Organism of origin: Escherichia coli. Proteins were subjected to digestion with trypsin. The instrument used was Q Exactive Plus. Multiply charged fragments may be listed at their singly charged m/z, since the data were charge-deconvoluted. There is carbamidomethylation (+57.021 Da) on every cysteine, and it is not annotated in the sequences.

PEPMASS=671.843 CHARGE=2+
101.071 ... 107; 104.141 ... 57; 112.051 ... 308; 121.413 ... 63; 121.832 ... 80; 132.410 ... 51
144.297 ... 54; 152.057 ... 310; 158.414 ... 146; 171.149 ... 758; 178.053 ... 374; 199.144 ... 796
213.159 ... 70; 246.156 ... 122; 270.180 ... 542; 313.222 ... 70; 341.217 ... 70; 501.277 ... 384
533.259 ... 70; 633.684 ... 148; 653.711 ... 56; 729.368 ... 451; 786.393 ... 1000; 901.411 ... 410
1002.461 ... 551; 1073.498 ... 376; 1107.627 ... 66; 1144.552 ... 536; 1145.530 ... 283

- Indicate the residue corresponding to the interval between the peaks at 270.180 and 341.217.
  Measured gap 71.037 versus residue mass 71.037: a match to alanine (A).

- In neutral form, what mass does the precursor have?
  Computed: 1341.671 Da. Method: (m/z − 1.00728) × 2.

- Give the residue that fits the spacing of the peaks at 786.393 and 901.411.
  The peaks are 115.018 apart, matching aspartate (D) with residue mass 115.027.

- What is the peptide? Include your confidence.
  VVAATDGPMPQTR (firm)

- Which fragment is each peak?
  imm. Q: 101.071
a2: 171.149
b2: 199.144
b3: 270.180
a4: 313.222
b4: 341.217
y4: 501.277
y6: 729.368
y7: 786.393
y8: 901.411
y9: 1002.461
y10: 1073.498
y11: 1144.552

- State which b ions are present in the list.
  b2, b3 and b4.

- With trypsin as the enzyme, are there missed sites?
  No site was missed.

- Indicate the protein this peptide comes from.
  Elongation factor Tu (tufA, P0A6N3), residues 105 to 117.

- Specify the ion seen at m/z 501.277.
  The ion at m/z 501.277 is y4, corresponding to the last 4 residues (PQTR), charge 1+.